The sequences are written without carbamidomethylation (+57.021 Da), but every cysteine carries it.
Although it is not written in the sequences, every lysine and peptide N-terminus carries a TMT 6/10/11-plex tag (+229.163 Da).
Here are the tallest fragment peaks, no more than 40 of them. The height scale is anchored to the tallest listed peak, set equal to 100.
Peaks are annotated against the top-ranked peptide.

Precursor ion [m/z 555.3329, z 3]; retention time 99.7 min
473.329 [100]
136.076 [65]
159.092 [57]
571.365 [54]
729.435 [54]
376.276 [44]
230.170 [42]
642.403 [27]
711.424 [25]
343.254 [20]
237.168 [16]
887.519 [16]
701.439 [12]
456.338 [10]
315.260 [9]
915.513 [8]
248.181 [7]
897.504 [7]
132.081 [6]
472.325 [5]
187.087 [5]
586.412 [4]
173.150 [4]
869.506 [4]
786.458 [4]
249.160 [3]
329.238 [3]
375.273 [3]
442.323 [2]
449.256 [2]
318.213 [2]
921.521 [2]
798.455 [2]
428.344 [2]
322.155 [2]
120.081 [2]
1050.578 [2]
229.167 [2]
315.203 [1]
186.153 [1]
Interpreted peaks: y(1) +K at 376.276 | y(2) +P at 473.329 | y(2)++ at 237.168 | y(3) +L at 586.412 | b(1) +L at 343.254 | b(2) +L at 456.338 | b(3) +D at 571.365 | b(4) +A at 642.403 | b(5) +S at 729.435 | b(6) +W at 915.513 | b(5)-H2O at 711.424 | b(6)-H2O at 897.504 | a(1) at 315.260 | a(2) at 428.344 | a(5) at 701.439 | a(6) at 887.519 | Imm-Y at 136.076 | Imm-W at 159.092 | whole tag at 230.170
Putative peptide: LLDASWYLPK
Confidence: 99%
Intensity explained: 90%; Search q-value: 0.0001; Source protein: 3-mercaptopyruvate sulfurtransferase (Mpst, Q99J99); Order not shown by the fragments: none

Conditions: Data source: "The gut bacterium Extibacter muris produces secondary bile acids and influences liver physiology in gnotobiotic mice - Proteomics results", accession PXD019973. Sampled organism(s): Mus musculus. Sample conditions: material: liver. Proteolysis was carried out with trypsin. Instrument = Q Exactive HF.